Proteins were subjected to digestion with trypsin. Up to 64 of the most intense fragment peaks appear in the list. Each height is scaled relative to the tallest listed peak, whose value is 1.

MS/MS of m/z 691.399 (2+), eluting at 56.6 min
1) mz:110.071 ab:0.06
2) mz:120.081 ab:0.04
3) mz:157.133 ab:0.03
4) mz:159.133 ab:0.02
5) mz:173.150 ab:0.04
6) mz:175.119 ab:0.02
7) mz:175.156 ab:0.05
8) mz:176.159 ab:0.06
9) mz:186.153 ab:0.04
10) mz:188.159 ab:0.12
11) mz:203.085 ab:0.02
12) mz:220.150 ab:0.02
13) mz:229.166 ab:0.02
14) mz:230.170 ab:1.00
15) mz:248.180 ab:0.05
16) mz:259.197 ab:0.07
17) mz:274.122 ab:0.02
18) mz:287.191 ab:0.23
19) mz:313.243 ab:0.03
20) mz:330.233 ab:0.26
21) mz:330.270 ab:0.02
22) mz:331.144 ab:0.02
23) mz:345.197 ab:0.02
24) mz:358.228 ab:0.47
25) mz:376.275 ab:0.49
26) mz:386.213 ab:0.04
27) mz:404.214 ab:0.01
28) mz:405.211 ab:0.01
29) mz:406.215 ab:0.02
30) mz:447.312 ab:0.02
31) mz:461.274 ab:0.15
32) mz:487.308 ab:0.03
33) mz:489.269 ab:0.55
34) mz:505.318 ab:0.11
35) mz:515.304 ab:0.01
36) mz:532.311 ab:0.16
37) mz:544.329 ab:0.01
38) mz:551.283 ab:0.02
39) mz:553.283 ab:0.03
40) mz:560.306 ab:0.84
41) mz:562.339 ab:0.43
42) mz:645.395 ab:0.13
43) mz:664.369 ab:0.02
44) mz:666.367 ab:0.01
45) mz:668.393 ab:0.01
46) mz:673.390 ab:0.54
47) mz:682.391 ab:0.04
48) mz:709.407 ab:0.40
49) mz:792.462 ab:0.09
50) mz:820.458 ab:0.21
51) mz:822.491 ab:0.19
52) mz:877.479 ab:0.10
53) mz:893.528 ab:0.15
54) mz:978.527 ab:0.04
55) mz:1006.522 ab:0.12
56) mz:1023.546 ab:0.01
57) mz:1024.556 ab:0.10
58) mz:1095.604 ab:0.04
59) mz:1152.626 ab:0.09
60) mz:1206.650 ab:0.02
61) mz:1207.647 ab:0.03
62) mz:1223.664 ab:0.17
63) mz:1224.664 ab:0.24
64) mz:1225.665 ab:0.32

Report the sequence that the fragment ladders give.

The 2+ precursor ion, m/z 691.399, has neutral mass 1380.783 Da.

y series (read from the C-terminus; start 19.018, water plus a proton):
y1 376.275: +357.257 = K(+229.16)
y2 505.318: +129.043 = E
y3 562.339: +57.021 = G
y4 709.407: +147.068 = F
y5 822.491: +113.084 = L/I
y6 893.528: +71.037 = A
y8 1095.604: +202.076 = possibly A + M, or D + S, or T + T (order not shown)
From the end of the y ladder to the whole peptide (MH+): 286.19 = G with the terminal +229.16

We read the b series from the N-terminus, starting from a proton (1.007):
b1 287.191: +286.184 = G with the terminal +229.16
b2 358.228: +71.037 = A
b3 489.269: +131.041 = M
b4 560.306: +71.037 = A
b5 673.390: +113.084 = L/I
b6 820.458: +147.068 = F
b7 877.479: +57.021 = G
b8 1006.522: +129.043 = E
Last b ion to whole peptide (MH+, less water): 357.26 = K(+229.16)

Matched to [+229.1629]-GAMALFGEK[+229.1629], 1380.784 Da calc. The masses do not tell L from I, so that choice is not read from the ladders.

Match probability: 99%
Fragment ions: 120.081 F immonium; 203.085 internal-AM; 230.170 intact tag; 259.197 a1; 274.122 internal-AMA; 287.191 b1; 330.233 a2; 358.228 b2; 376.275 y1; 461.274 a3; 487.308 y2-18; 489.269 b3; 505.318 y2; 532.311 a4; 544.329 y3-18; 560.306 b4; 562.339 y3; 645.395 a5; 673.390 b5; 682.391 precursor-18^2+; 709.407 y4; 792.462 a6; 820.458 b6; 822.491 y5; 877.479 b7; 893.528 y6; 978.527 a8; 1006.522 b8; 1095.604 y8